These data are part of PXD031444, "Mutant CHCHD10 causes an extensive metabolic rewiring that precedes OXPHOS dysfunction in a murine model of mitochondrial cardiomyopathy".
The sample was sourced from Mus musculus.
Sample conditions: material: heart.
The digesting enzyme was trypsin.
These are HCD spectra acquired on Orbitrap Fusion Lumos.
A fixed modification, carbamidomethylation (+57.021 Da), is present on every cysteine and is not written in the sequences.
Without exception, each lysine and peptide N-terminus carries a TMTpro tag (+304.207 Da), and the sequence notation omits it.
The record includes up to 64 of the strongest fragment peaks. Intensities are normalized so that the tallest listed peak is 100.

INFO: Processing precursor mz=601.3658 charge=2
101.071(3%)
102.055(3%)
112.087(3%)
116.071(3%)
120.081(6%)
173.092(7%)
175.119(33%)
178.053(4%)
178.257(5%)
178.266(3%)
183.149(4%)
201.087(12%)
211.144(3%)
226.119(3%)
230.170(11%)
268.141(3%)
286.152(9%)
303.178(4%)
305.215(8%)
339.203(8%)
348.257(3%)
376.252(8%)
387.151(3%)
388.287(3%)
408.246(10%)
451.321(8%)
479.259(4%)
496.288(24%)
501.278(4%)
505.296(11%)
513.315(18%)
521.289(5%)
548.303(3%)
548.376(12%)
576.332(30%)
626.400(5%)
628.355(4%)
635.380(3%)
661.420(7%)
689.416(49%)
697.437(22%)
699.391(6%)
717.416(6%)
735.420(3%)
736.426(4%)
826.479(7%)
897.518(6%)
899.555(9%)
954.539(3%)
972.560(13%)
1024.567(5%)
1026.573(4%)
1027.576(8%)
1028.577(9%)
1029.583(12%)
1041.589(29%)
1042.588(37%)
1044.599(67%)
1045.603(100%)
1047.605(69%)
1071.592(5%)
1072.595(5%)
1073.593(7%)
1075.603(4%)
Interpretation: AEALPLQR
Estimated probability: 0.99
Error: +1.6 ppm
Explained intensity: 33%
Bond coverage: 6 of 7
Species: Mus musculus
Neutral mass: 1200.717 Da
Fragment annotation:
ion	m/z
y1	175.12
y2	303.18
y4	513.32
y5	626.40
y6	697.44
y7	826.48
b1	376.25
b2	505.30
b3	576.33
b4	689.42
b6	899.56
y2-NH3	286.15
y4-NH3	496.29
a1	348.26
a4	661.42
internal PLQ	339.20
imm(Q)	101.07
imm(E)	102.06
imm(R-NH3)	112.09
intact tag	305.22